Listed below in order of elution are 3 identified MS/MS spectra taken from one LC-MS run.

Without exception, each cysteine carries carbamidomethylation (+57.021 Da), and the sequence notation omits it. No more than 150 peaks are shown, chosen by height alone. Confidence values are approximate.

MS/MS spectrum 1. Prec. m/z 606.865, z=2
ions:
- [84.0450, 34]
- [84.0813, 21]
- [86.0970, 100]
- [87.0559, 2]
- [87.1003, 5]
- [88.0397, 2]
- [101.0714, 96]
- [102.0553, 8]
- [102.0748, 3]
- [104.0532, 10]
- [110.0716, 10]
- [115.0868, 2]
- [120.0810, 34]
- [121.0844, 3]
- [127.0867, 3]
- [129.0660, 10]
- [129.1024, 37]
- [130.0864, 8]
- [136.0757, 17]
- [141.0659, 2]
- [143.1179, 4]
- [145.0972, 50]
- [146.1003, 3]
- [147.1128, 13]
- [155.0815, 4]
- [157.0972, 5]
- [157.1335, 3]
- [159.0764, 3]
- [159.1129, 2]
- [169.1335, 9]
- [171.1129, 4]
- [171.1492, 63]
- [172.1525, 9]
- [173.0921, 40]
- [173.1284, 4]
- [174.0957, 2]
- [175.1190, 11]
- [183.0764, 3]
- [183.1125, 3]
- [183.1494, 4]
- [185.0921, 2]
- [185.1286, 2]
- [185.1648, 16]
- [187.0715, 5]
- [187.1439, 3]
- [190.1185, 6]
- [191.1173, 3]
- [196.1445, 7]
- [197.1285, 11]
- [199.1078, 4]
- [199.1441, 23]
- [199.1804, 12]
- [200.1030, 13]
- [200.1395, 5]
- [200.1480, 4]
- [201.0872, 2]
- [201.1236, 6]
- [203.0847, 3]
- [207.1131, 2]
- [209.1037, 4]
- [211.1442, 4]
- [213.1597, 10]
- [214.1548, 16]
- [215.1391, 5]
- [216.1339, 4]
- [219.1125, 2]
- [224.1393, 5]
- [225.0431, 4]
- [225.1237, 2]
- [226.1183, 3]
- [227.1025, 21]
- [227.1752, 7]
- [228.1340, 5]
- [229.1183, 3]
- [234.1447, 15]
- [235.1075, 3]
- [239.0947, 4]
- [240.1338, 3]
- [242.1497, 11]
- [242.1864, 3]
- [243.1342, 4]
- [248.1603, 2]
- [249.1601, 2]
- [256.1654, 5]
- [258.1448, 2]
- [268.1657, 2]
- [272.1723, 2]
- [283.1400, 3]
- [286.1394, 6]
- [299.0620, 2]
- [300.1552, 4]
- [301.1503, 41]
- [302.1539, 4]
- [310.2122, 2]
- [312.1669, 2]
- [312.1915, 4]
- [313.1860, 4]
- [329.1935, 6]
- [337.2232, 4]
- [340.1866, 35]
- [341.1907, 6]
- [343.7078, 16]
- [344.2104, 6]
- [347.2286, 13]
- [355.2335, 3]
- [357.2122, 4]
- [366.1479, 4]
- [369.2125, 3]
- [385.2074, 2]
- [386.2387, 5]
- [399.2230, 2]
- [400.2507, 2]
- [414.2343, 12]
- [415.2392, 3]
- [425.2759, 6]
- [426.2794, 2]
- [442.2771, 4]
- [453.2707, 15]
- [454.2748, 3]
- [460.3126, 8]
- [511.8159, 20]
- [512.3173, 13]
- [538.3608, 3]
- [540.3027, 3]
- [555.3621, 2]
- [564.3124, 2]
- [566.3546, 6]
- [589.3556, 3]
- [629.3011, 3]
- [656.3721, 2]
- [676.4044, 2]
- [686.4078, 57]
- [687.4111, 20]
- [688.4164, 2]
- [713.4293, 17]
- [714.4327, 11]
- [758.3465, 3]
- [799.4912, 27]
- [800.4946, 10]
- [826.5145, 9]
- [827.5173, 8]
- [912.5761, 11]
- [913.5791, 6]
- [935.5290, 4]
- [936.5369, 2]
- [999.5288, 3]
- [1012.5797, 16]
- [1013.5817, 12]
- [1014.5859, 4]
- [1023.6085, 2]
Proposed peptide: TAQILPEIISK
Match confidence: 99%
Mods: none
Calculated mass: 1211.7125 Da
Backbone bonds with an ion: 9 of 10
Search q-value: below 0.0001
From protein: General L-amino acid-binding periplasmic protein (aapJ, B6EHS9)
Location: 216-226
Ions assigned:
m/z 84.05: E-H2O immonium
m/z 84.08: K-NH3 immonium
m/z 86.10: L/I immonium
m/z 87.10: L/I immonium isotope
m/z 101.07: Q immonium
m/z 102.06: E immonium
m/z 102.07: Q immonium isotope
m/z 129.10: y1-H2O
m/z 130.09: y1-NH3
m/z 145.10: a2
m/z 146.10: a2 isotope
m/z 147.11: y1
m/z 155.08: b2-H2O
m/z 173.09: b2
m/z 174.10: b2 isotope
m/z 216.13: y2-H2O
m/z 234.14: y2
m/z 283.14: b3-H2O
m/z 301.15: b3
m/z 302.15: b3 isotope
m/z 313.19: int. AQI
m/z 340.19: int. LPE
m/z 341.19: int. LPE isotope
m/z 343.71: y6^2
m/z 344.21: y6^2 isotope
m/z 347.23: y3
m/z 355.23: int. QIL
m/z 386.24: a4
m/z 400.25: y7^2
m/z 414.23: b4
m/z 415.24: b4 isotope
m/z 453.27: int. ILPE
m/z 454.27: int. ILPE isotope
m/z 460.31: y4
m/z 511.82: y9-H2O^2
m/z 512.32: y9-H2O^2 isotope
m/z 540.30: int. PEIIS
m/z 589.36: y5
m/z 686.41: y6
m/z 687.41: y6 isotope
m/z 688.42: y6 2nd isotope
m/z 799.49: y7
m/z 800.49: y7 isotope
m/z 912.58: y8
m/z 913.58: y8 isotope
m/z 1023.61: y9-NH3

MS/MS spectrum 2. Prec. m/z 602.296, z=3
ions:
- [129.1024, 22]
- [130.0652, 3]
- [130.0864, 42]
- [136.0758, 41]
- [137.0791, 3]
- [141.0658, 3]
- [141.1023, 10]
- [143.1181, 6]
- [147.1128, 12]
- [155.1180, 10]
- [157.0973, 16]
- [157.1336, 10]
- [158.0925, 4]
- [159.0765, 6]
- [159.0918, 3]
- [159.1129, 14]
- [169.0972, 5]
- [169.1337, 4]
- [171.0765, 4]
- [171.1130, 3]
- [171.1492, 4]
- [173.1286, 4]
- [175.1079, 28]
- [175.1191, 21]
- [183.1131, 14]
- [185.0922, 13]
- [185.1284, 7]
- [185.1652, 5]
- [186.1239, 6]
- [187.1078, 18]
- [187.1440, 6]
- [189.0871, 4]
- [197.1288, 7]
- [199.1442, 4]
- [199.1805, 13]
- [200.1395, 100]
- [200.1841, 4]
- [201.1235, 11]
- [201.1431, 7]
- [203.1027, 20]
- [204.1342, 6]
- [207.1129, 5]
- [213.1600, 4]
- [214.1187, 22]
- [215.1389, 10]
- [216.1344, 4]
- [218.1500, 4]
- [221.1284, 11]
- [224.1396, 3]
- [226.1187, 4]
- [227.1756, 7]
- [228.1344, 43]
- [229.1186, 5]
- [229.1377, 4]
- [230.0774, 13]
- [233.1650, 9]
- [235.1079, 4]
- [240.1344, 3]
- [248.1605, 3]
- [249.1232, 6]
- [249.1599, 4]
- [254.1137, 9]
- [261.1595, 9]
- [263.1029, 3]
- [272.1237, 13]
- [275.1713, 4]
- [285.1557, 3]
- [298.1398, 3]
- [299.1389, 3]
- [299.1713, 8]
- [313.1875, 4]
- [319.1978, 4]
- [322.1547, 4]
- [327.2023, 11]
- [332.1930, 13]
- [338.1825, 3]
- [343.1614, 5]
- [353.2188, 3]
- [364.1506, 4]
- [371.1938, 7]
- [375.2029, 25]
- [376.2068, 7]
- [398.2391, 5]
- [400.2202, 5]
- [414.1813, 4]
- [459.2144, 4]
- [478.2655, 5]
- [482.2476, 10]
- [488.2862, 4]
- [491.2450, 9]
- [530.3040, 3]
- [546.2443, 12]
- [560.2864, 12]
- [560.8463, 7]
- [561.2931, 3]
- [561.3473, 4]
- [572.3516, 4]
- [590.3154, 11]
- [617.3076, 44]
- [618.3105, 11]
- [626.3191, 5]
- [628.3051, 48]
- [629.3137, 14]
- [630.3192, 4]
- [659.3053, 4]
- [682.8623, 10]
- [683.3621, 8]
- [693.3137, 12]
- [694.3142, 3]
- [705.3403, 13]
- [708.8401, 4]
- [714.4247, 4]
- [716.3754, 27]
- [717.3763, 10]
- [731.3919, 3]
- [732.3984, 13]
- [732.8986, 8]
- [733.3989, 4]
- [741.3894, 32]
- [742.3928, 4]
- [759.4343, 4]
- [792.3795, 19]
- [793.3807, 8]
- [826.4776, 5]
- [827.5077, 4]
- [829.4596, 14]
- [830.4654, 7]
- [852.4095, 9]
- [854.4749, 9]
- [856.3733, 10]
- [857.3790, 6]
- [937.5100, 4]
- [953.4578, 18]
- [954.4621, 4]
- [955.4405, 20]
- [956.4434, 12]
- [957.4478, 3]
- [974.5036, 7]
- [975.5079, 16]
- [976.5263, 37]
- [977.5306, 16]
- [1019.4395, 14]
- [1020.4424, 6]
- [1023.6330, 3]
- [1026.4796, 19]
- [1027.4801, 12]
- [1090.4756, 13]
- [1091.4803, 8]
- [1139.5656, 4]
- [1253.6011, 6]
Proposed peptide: TTSVVNLAYYFSHM(+15.99)R
Match confidence: 99%
Mods: oxidation on M14
Calculated mass: 1803.8614 Da
Backbone bonds with an ion: 12 of 14
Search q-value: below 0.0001
From protein: ParA chromosome partitioning protein (VSAL_I0058, B6EP07)
Location: 17-31
Ions assigned:
m/z 136.08: Y immonium
m/z 137.08: Y immonium isotope
m/z 158.09: y1-NH3
m/z 175.11: a2
m/z 175.12: y1
m/z 185.09: b2-H2O
m/z 203.10: b2
m/z 272.12: b3-H2O
m/z 322.15: y2
m/z 371.19: b4-H2O
m/z 459.21: y3
m/z 482.25: y4-CH4SO
m/z 546.24: y4
m/z 629.31: y5-CH4SO
m/z 630.32: y5-CH4SO isotope
m/z 659.31: y10^2
m/z 693.31: y5
m/z 694.31: y5 isotope
m/z 708.84: y11^2
m/z 792.38: y6-CH4SO
m/z 793.38: y6-CH4SO isotope
m/z 852.41: y14^2
m/z 856.37: y6
m/z 857.38: y6 isotope
m/z 955.44: y7-CH4SO
m/z 956.44: y7-CH4SO isotope
m/z 957.45: y7-CH4SO 2nd isotope
m/z 1019.44: y7
m/z 1020.44: y7 isotope
m/z 1026.48: y8-CH4SO
m/z 1027.48: y8-CH4SO isotope
m/z 1090.48: y8
m/z 1091.48: y8 isotope
m/z 1139.57: y9-CH4SO
m/z 1253.60: y10-CH4SO

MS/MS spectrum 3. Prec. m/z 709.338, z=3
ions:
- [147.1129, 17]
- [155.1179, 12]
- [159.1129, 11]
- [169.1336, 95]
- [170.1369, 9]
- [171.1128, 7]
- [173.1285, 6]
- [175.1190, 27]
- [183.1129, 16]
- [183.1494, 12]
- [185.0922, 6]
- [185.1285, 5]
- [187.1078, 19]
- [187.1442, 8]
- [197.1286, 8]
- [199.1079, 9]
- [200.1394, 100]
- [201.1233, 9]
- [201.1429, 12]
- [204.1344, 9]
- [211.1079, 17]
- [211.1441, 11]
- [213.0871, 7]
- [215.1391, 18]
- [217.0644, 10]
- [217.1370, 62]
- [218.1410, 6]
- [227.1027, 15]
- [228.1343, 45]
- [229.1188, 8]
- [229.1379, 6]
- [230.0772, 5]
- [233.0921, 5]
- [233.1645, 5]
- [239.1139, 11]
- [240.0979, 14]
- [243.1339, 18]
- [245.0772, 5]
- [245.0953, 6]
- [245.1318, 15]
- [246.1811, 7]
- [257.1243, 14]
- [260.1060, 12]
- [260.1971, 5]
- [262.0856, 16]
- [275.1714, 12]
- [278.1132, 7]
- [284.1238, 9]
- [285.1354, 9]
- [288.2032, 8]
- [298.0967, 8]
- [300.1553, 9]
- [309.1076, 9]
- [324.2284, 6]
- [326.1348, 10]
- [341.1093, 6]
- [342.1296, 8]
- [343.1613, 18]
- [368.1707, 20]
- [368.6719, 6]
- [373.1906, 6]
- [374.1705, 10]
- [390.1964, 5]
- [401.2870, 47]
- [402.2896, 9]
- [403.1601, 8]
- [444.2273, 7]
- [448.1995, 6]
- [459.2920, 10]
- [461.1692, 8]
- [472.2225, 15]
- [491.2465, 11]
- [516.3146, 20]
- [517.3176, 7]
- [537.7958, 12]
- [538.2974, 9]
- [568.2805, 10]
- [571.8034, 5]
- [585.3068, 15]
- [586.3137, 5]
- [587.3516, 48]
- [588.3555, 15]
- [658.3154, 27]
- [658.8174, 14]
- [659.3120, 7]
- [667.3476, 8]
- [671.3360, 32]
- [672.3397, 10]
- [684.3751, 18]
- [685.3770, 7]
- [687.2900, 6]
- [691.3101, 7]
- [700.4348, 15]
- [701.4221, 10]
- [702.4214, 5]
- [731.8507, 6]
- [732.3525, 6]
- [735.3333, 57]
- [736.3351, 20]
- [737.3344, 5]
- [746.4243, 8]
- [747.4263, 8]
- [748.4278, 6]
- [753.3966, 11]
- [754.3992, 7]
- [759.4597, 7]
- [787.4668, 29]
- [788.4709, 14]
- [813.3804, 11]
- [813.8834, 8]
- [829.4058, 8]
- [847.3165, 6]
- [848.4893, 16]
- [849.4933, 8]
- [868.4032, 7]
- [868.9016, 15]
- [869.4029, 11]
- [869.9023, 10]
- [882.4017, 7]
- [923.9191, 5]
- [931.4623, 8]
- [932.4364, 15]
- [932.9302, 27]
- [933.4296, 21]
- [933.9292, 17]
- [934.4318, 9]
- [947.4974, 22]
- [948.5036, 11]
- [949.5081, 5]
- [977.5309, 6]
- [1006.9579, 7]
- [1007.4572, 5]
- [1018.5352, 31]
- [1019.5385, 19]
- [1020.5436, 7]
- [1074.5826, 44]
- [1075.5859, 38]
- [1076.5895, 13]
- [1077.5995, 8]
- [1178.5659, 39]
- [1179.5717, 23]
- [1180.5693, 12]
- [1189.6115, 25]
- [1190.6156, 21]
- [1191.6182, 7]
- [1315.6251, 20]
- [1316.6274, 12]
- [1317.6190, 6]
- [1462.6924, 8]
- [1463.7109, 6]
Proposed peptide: LMQQYFHCACSIADILR
Match confidence: 99%
Mods: only the fixed ones
Calculated mass: 2124.9907 Da
Backbone bonds with an ion: 16 of 16
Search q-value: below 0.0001
From protein: Alpha-1,4 glucan phosphorylase (malP, B6EQ29)
Location: 285-301
Ions assigned:
m/z 175.12: y1
m/z 217.14: a2
m/z 218.14: a2 isotope
m/z 245.13: b2
m/z 288.20: y2
m/z 300.16: int. IAD
m/z 373.19: b3
m/z 401.29: y3
m/z 402.29: y3 isotope
m/z 448.20: int. YFH
m/z 516.31: y4
m/z 517.32: y4 isotope
m/z 587.35: y5
m/z 588.36: y5 isotope
m/z 658.32: y11^2
m/z 658.82: y11^2 isotope
m/z 700.43: y6
m/z 731.85: y12^2
m/z 732.35: y12^2 isotope
m/z 787.47: y7
m/z 788.47: y7 isotope
m/z 813.38: y13^2
m/z 813.88: y13^2 isotope
m/z 868.40: y14-H2O^2
m/z 868.90: y14-NH3^2
m/z 869.40: y14-NH3^2 isotope
m/z 869.90: y14-NH3^2 2nd isotope
m/z 932.44: y15-H2O^2
m/z 932.93: y15-NH3^2
m/z 933.43: y15-NH3^2 isotope
m/z 933.93: y15-NH3^2 2nd isotope
m/z 934.43: y15-NH3^2 3rd isotope
m/z 947.50: y8
m/z 948.50: y8 isotope
m/z 949.51: y8 2nd isotope
m/z 1006.96: y16^2
m/z 1007.46: y16^2 isotope
m/z 1018.54: y9
m/z 1019.54: y9 isotope
m/z 1020.54: y9 2nd isotope
m/z 1178.57: y10
m/z 1179.57: y10 isotope
m/z 1180.57: y10 2nd isotope
m/z 1315.63: y11
m/z 1316.63: y11 isotope
m/z 1462.69: y12

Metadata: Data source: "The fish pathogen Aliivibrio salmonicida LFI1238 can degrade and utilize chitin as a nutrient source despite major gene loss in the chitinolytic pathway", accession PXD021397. The sample analysed here came from Aliivibrio salmonicida LFI1238. Conditions of this sample: strain: LFI1238; medium: minimal medium with 1% beta-chitin as sole carbon source; time: mid-exponential phase. Proteins were digested with trypsin. MS2 spectra: HCD, acquired on Q Exactive.